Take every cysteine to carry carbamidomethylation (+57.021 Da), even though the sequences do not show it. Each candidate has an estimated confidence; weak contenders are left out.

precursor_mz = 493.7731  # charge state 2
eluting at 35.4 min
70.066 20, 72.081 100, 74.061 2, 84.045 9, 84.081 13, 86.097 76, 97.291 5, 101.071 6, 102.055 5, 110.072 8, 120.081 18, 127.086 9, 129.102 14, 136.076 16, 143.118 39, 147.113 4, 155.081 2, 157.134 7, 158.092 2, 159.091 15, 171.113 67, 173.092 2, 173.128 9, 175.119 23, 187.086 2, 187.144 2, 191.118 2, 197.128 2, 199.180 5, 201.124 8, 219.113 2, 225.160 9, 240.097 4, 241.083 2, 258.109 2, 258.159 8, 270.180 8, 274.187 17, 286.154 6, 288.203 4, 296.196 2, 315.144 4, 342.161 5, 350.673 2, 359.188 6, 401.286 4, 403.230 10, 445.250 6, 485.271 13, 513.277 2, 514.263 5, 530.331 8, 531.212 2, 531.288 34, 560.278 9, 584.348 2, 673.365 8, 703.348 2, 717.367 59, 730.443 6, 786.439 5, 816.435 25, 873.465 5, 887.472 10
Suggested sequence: VAVWQEVR 99%
Monoisotopic mass: 985.5345 Da | Cleavages seen: 7 of 7 | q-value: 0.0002 | From protein: V-type proton ATPase subunit C (TGGT1_315620, S7W1K5) | Neutral mass: 985.532 Da | Residues whose order the peaks leave open: none
Peak annotations:
175.119  y(1)
274.187  y(2)
403.230  y(3)
531.288  y(4)
717.367  y(5)
359.188  y(5)^2
816.435  y(6)
887.472  y(7)
171.113  b(2)
270.180  b(3)
158.092  y(1)-17
513.277  y(4)-18
514.263  y(4)-17
350.673  y(5)-17^2
143.118  a(2)
240.097  int QE-18
258.109  int QE
258.159  int VW-28
286.154  int VW
315.144  int WQ
72.081  immonium V
84.045  immonium E-18
101.071  immonium Q
102.055  immonium E
159.091  immonium W

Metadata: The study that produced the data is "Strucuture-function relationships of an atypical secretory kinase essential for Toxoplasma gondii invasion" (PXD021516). This sample is of Toxoplasma gondii GT1 origin. Digest: trypsin. The instrument used was Q Exactive Plus.